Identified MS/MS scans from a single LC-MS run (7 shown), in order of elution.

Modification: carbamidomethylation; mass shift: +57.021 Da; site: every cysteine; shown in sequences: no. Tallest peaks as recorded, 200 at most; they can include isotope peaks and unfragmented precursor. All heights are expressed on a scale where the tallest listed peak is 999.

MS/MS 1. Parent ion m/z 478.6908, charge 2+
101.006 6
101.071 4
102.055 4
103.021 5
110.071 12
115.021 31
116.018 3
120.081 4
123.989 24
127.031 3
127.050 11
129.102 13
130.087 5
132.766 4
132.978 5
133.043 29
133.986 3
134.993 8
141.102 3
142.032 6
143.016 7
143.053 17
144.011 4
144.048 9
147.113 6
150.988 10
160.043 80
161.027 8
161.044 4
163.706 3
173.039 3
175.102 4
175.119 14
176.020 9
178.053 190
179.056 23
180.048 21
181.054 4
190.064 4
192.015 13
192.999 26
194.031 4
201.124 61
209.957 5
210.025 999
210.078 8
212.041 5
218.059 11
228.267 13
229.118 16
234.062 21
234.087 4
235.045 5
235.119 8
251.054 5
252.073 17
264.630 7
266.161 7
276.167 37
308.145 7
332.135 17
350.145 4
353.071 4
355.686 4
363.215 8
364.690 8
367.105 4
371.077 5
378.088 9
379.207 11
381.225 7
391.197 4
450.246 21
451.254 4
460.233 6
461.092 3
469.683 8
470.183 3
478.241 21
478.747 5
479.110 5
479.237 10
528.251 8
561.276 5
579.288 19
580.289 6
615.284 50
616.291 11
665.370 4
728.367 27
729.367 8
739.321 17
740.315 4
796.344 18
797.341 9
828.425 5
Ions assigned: 175.119 is y1, 379.207 is y3, 450.246 is y4, 579.288 is y5, 739.321 is y6, 796.344 is y7, 218.059 is b2, 378.088 is b3, 561.276 is y5-H2O, 133.043 is a1, 190.064 is a2, 469.683 is p-H2O 2+, 102.055 is imm E, 120.081 is imm F, 451.254 is y4 13C, 470.183 is p-H2O 2+ 13C, 580.289 is y5 13C, 797.341 is y7 13C
Match: CGCEAGFR [fairly confident]
Mods: only the fixed ones
Calculated mass: 955.3640 Da
Bond coverage: 6 of 7

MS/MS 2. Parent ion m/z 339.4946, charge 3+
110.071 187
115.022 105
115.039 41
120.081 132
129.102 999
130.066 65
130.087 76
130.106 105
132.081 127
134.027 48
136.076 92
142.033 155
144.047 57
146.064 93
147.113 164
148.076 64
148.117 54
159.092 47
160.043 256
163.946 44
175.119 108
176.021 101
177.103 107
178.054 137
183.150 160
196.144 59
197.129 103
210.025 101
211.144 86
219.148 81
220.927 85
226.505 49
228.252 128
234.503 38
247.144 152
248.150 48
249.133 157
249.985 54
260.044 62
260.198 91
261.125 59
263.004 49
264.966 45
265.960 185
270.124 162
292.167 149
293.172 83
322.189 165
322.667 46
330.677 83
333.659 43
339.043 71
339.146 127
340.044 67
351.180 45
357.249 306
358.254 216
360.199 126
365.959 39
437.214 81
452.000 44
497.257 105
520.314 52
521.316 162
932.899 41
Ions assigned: 175.119 is y1, 360.199 is y3, 497.257 is y4, 249.133 is y4 2+, 322.667 is y5 2+, 351.180 is y6 2+, 110.071 is imm H, 120.081 is imm F, 159.092 is imm W
Match: EWGFHNAR [fairly confident]
Mods: none
Calculated mass: 1015.4624 Da
Bond coverage: 5 of 7

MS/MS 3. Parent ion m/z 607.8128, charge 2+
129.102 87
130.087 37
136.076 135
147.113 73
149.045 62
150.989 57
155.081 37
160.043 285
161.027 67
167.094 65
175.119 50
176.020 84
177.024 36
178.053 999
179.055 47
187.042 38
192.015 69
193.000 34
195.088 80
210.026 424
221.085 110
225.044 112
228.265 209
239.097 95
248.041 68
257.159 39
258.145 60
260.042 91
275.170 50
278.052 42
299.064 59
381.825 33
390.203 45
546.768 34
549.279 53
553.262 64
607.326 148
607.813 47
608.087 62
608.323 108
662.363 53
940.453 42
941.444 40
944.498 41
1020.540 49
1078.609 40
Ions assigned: 147.113 is y1, 275.170 is y2, 390.203 is y3, 553.262 is y4, 1020.540 is y9, 195.088 is b2, 549.279 is b6, 662.363 is b7, 940.453 is b9, 129.102 is y1-H2O, 130.087 is y1-NH3, 257.159 is y2-H2O, 258.145 is y2-NH3, 167.094 is a2, 607.813 is p 2+, 136.076 is imm Y
Match: HGPVSAIYDQK [confident]
Mods: none
Calculated mass: 1213.6091 Da
Bond coverage: 6 of 10

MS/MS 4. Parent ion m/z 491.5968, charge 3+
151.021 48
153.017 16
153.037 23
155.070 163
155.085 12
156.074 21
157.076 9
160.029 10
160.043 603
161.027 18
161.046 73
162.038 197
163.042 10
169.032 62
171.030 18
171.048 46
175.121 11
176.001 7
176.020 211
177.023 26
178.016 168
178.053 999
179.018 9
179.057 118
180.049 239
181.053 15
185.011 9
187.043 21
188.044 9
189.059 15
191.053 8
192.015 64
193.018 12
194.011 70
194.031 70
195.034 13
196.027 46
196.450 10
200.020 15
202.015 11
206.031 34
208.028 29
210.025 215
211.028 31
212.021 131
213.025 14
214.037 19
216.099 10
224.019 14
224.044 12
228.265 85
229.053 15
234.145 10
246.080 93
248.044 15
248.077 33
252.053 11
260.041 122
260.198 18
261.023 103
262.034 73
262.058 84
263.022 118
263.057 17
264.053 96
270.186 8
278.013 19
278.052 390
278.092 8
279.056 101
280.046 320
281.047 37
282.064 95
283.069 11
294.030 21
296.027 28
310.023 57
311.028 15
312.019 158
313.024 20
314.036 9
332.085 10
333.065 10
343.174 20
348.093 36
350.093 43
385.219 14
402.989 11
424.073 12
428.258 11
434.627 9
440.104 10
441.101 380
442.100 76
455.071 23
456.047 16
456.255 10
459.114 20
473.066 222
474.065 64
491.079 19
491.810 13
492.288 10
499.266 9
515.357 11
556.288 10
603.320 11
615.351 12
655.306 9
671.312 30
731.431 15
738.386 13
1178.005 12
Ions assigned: 260.198 is y2, 515.357 is y5, 731.431 is y7, 385.219 is b3, 499.266 is b4, 556.288 is b5, 671.312 is b6
Match: REVNGDASEAALLK [fairly confident]
Mods: none
Calculated mass: 1471.7631 Da
Bond coverage: 7 of 13

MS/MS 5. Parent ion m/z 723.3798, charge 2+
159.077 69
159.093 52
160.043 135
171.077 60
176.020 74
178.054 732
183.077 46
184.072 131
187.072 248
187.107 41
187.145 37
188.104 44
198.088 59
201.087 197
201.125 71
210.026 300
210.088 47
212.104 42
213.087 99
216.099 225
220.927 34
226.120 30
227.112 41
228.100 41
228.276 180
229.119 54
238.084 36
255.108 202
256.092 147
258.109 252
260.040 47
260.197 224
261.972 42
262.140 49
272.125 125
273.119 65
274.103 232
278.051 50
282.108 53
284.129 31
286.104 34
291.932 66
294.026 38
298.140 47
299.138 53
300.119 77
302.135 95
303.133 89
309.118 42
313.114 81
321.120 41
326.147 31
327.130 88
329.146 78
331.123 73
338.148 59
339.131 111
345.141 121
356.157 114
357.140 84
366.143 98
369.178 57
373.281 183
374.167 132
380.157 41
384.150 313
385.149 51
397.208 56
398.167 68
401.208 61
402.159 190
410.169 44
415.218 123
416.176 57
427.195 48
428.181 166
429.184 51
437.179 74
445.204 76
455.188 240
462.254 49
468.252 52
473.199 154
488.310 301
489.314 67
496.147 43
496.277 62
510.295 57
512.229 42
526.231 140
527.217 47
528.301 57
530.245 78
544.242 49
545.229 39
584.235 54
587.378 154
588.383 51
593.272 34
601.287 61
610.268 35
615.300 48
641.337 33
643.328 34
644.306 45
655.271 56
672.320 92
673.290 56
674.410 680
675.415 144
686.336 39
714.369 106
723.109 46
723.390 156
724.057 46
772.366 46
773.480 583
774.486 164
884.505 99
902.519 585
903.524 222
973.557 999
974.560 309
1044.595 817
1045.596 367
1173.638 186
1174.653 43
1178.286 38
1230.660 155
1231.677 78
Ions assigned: 260.197 is y2, 373.281 is y3, 488.310 is y4, 587.378 is y5, 674.410 is y6, 773.480 is y7, 902.519 is y8, 973.557 is y9, 1044.595 is y10, 1173.638 is y11, 1230.660 is y12, 216.099 is b3, 273.119 is b4, 402.159 is b5, 473.199 is b6, 544.242 is b7, 884.505 is y8-H2O, 198.088 is b3-H2O, 255.108 is b4-H2O, 384.150 is b5-H2O, 455.188 is b6-H2O, 526.231 is b7-H2O, 655.271 is b8-H2O, 188.104 is a3, 374.167 is a5, 445.204 is a6, 714.369 is p-H2O 2+, 159.077 is GE-CO internal, 183.077 is EA-H2O internal, 187.072 is GE internal, 187.107 is VS internal, 201.087 is EA internal, 201.125 is EV-CO internal, 229.119 is EV internal, 256.092 is SGE-H2O internal, 258.109 is GEA internal, 272.125 is EAA internal, 274.103 is SGE internal, 302.135 is SVD internal, 329.146 is GEAA internal, 331.123 is GSGE internal, 345.141 is SGEA internal, 415.218 is EVSV internal, 489.314 is y4 13C, 588.383 is y5 13C, 675.415 is y6 13C, 774.486 is y7 13C, 903.524 is y8 13C, 974.560 is y9 13C, 1045.596 is y10 13C
Match: AGSGEAAEVSVDLLK [confident]
Mods: none
Calculated mass: 1444.7409 Da
Bond coverage: 11 of 14

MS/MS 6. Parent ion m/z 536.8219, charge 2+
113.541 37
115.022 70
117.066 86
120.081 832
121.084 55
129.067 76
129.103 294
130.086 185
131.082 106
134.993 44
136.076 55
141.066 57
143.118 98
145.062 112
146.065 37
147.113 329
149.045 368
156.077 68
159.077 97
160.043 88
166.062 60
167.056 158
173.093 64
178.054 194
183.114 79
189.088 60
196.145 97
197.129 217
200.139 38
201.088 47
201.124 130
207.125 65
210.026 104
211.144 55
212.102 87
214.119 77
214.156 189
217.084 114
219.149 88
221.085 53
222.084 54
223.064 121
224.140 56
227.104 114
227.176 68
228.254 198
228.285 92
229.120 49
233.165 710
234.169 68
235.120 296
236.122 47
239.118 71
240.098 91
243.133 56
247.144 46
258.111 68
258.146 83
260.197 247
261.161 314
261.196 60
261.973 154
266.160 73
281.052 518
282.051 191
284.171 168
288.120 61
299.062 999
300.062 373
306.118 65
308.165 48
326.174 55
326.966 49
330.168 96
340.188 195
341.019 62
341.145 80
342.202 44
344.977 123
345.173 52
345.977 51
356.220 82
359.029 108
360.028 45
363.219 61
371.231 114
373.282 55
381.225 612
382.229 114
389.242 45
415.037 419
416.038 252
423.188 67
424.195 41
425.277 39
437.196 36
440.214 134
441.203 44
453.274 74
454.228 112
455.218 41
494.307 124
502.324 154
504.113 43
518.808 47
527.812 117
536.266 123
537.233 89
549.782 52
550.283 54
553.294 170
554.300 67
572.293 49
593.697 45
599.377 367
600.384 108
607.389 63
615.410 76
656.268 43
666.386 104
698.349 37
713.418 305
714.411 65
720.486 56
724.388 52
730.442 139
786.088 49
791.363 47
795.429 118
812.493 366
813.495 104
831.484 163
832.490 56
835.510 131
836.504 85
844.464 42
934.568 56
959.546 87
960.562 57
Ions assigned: 147.113 is y1, 260.197 is y2, 373.282 is y3, 502.324 is y4, 599.377 is y5, 713.418 is y6, 812.493 is y7, 261.161 is b2, 129.103 is y1-H2O, 130.086 is y1-NH3, 233.165 is a2, 340.188 is PEL internal, 341.145 is NPE internal, 356.220 is ELI internal, 440.214 is VNPE internal, 453.274 is PELI internal, 454.228 is NPEL internal, 120.081 is imm F, 121.084 is imm F 13C, 234.169 is a2 13C, 600.384 is y5 13C, 813.495 is y7 13C
Match: LFVNPELIK [fairly confident]
Mods: none
Calculated mass: 1071.6328 Da
Bond coverage: 7 of 8

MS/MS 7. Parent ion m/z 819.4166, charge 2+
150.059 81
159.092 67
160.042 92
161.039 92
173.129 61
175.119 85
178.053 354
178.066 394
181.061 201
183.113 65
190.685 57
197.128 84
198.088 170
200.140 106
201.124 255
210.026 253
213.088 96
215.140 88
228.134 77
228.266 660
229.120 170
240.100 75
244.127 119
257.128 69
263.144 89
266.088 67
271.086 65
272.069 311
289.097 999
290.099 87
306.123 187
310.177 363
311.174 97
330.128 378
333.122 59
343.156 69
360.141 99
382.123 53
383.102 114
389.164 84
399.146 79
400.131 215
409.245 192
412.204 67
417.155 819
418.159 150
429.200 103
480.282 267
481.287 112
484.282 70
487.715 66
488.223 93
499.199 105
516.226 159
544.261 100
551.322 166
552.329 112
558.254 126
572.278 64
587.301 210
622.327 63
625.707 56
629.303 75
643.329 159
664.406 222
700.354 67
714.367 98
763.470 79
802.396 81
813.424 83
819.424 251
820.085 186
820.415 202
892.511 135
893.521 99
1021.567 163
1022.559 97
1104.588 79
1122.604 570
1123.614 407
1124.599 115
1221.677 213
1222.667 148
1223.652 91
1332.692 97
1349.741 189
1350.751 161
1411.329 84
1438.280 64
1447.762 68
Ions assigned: 310.177 is y2, 409.245 is y3, 480.282 is y4, 551.322 is y5, 664.406 is y6, 763.470 is y7, 892.511 is y8, 1021.567 is y9, 1122.604 is y10, 1221.677 is y11, 1349.741 is y12, 289.097 is b2, 417.155 is b3, 516.226 is b4, 1104.588 is y10-H2O, 1332.692 is y12-NH3, 271.086 is b2-H2O, 272.069 is b2-NH3, 399.146 is b3-H2O, 400.131 is b3-NH3, 499.199 is b4-NH3, 389.164 is a3, 173.129 is VT-CO internal, 183.113 is VT-H2O internal, 200.140 is QV-CO internal, 201.124 is VT internal, 228.134 is QV internal, 229.120 is EV internal, 360.141 is TEE internal, 290.099 is b2 13C, 418.159 is b3 13C, 481.287 is y4 13C, 552.329 is y5 13C, 893.521 is y8 13C, 1123.614 is y10 13C, 1350.751 is y12 13C
Match: CQQVTEEVLAAVYK [confident]
Mods: only the fixed ones
Calculated mass: 1636.8131 Da
Bond coverage: 11 of 13

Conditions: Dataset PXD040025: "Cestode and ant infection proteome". The sample comes from Temnothorax nylanderi. Digest: trypsin. MS2 spectra: HCD, acquired on Q Exactive HF.